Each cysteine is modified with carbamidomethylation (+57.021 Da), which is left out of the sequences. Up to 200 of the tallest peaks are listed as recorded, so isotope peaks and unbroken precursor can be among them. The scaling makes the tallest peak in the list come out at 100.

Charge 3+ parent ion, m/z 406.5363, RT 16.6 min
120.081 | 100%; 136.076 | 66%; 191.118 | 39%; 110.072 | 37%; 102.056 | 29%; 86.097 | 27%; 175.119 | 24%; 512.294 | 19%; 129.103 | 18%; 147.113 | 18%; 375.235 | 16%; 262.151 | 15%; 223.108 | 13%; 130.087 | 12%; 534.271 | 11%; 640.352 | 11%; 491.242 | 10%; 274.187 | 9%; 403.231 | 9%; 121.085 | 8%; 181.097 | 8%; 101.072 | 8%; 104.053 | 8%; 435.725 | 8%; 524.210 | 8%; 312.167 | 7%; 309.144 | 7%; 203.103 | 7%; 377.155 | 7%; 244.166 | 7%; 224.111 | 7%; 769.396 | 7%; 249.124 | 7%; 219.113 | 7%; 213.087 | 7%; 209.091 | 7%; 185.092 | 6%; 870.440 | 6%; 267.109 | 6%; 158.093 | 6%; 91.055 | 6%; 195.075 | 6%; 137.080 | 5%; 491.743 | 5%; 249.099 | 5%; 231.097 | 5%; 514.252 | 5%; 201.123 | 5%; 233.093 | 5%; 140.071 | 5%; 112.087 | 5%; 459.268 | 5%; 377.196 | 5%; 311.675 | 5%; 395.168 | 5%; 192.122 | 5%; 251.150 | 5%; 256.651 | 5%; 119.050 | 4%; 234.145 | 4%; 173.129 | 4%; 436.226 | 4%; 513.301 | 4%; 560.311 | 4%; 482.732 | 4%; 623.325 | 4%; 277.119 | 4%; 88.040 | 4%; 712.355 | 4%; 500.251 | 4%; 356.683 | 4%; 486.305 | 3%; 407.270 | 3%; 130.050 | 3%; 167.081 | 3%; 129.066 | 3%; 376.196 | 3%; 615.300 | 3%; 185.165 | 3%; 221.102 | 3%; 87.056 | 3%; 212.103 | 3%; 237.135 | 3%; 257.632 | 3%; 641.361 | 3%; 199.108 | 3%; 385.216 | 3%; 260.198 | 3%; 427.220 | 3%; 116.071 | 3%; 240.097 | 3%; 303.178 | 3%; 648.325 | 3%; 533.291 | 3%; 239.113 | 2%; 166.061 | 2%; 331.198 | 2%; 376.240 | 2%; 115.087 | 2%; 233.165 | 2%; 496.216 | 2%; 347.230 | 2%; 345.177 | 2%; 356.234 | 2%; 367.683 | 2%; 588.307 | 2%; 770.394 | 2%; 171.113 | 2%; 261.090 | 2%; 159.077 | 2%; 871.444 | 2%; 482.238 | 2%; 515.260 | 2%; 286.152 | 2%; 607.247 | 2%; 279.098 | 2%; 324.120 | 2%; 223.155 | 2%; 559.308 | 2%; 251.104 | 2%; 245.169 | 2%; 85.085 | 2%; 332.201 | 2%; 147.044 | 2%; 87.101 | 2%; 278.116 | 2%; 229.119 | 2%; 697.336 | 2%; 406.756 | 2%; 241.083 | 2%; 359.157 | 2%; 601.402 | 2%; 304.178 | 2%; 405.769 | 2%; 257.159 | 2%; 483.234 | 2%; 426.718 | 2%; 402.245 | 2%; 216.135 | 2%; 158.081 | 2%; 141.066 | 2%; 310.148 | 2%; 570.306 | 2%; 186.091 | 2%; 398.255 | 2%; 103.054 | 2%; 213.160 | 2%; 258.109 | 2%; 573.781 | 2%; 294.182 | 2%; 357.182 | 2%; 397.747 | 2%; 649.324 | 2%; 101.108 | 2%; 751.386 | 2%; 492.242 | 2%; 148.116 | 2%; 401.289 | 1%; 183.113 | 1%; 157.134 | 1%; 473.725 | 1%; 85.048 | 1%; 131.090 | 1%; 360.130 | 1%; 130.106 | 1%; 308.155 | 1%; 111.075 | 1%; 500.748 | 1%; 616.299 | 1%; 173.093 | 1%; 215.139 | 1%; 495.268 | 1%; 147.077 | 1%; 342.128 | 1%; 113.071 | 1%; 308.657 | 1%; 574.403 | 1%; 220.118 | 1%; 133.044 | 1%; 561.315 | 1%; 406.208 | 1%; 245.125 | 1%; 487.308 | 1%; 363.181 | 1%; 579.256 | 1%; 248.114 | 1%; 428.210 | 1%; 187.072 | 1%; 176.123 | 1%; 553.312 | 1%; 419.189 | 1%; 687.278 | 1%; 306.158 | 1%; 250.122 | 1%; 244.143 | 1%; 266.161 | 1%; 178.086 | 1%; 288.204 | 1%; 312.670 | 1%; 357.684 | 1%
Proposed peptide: AFETEQHLSR
Posterior probability: 99%
Modifications: none; Molecular formula: C52H80N16O18; Matched intensity: 51%; Bonds covered: 9 of 9; Order not fixed by the main ion series: none
Marked peaks:
120.081	imm. F
191.118	a2
110.072	imm. H
102.056	imm. E
86.097	imm. L/I
175.119	y1
512.294	y4
375.235	y3
262.151	y2
640.352	y5
491.242	y8-H2O++
121.085	imm. F M+1
101.072	imm. Q
435.725	y7++
312.167	y5-NH3++
203.103	ET-CO internal
377.155	EQH-H2O internal
769.396	y6
249.124	FE-CO internal
219.113	b2
213.087	ET-H2O internal
870.440	y7
158.093	y1-NH3
491.743	y8-H2O++ M+1
231.097	ET internal
201.123	LS internal
112.087	imm. R-NH3
311.675	y5-H2O++
395.168	EQH internal
192.122	a2 M+1
251.150	HL internal
256.651	y4++
173.129	LS-CO internal
436.226	y7++ M+1
513.301	y4 M+1
623.325	y5-NH3
277.119	FE internal
500.251	y8++
376.196	y6-H2O++
641.361	y5 M+1
240.097	EQ-H2O internal
376.240	y3 M+1
496.216	TEQH internal
770.394	y6 M+1
871.444	y7 M+1
223.155	HL-CO internal
87.101	imm. L/I M+1
359.157	TEQ internal
426.718	y7-H2O++
258.109	EQ internal
573.781	y9++
751.386	y6-H2O
492.242	y8-H2O++ M+2
183.113	LS-H2O internal
111.075	imm. H M+1
495.268	y4-NH3
220.118	b2 M+1
245.125	y2-NH3
176.123	y1 M+1
244.143	y2-H2O
312.670	y5-NH3++ M+1

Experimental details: The peptides result from digestion with trypsin. Fragmentation was done with HCD.